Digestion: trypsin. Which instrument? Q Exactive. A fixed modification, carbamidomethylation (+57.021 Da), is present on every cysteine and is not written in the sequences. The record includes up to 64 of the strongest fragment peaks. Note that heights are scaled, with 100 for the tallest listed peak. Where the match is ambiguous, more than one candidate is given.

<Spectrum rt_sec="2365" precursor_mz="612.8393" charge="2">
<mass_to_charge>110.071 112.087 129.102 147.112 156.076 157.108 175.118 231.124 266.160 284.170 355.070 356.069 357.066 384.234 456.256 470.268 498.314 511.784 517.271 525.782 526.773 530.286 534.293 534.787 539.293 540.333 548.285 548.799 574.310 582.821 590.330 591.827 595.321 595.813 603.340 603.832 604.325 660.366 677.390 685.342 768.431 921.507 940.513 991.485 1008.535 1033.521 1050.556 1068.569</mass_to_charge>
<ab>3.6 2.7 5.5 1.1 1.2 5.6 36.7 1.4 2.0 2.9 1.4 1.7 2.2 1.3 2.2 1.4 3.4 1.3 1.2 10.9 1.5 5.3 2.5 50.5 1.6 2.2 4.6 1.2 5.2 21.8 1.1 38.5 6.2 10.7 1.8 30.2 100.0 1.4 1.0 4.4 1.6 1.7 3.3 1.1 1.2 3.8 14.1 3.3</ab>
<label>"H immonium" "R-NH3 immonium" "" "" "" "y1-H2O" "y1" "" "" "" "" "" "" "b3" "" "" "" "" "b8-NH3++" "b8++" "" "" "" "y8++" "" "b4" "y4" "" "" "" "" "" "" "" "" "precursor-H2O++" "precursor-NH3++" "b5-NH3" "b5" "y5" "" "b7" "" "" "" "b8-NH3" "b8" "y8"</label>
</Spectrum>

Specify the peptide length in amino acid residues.
Its length is 9 residues.

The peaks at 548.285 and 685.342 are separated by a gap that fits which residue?
Measured gap 137.057 versus residue mass 137.059: a match to histidine (H).

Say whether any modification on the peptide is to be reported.
No, none.

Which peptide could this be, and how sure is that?
RVQRHPFER, 99%